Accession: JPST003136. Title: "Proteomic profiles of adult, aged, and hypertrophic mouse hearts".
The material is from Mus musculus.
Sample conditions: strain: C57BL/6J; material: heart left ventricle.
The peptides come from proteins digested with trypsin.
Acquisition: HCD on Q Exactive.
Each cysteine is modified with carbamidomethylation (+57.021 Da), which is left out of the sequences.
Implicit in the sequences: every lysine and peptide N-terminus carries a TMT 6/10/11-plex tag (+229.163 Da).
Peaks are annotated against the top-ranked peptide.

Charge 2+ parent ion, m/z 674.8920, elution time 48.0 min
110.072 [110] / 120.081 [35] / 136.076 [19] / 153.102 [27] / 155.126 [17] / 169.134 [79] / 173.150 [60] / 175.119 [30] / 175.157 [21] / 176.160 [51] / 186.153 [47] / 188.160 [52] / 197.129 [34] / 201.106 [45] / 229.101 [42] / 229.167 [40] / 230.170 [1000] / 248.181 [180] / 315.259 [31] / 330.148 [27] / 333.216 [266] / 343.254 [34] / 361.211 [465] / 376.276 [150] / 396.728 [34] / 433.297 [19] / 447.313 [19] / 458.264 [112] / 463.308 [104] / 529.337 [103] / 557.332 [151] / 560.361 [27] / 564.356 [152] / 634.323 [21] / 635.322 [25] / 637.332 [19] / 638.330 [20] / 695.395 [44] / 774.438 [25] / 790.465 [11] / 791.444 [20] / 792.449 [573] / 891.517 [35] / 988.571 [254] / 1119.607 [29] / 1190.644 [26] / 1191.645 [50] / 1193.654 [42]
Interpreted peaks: y1 at 376.28 | y2 at 463.31 | y3 at 564.36 | y4 at 695.40 | y5 at 792.45 | y5++ at 396.73 | y6 at 891.52 | y7 at 988.57 | b1 at 361.21 | b2 at 458.26 | b3 at 557.33 | y5-H2O at 774.44 | a1 at 333.22 | a3 at 529.34 | int PV-CO at 169.13 | int PV at 197.13 | int PM-CO at 201.11 | int PM at 229.10 | int PMT at 330.15 | whole tag at 230.17
Best match: MPVPMTSK
Match probability: 0.99
Close rivals: none close
Modified residues: only the fixed ones | Elemental formula: C54[13C]8H107N11[15N]2O15S2 | Calculated monoisotopic mass: 1347.7660 Da | Precursor error: +2.5 ppm | Share of listed intensity explained: 77% | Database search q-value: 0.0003 | Observed mass: 1347.769 Da | Residues whose order the peaks leave open: none